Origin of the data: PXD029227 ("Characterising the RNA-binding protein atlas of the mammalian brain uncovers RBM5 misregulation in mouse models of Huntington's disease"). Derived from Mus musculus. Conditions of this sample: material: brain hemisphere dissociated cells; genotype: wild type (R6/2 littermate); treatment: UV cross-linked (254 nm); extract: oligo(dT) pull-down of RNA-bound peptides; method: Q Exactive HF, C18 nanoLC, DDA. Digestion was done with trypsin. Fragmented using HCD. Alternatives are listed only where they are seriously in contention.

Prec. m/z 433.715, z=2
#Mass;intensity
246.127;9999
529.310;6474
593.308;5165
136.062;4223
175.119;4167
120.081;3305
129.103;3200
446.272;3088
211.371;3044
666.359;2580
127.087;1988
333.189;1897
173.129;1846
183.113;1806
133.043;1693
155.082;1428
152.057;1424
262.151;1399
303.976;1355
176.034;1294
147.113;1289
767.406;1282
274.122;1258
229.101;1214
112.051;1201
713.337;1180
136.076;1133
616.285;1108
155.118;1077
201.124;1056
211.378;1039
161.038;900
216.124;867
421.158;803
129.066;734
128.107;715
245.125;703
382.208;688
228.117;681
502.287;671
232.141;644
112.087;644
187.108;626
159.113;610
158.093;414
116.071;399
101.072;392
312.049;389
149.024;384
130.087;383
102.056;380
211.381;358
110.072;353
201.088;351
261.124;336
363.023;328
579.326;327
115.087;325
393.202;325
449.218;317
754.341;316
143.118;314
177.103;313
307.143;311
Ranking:
#1 C(+57.02)IM(+15.99)LASR - 98%
Intensity explained: 42%
Bond coverage: 5 of 6
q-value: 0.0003
Observed mass: 865.415 Da
Peak identities: {"imm(R-NH3)": 112.09, "a1": 133.04, "y1-NH3": 158.09, "y1": 175.12, "y2-NH3": 245.13, "a2": 246.13, "y2": 262.15, "b2": 274.12, "y3": 333.19, "b3": 421.16, "y4": 446.27, "y5-CH4SO": 529.31, "y5": 593.31}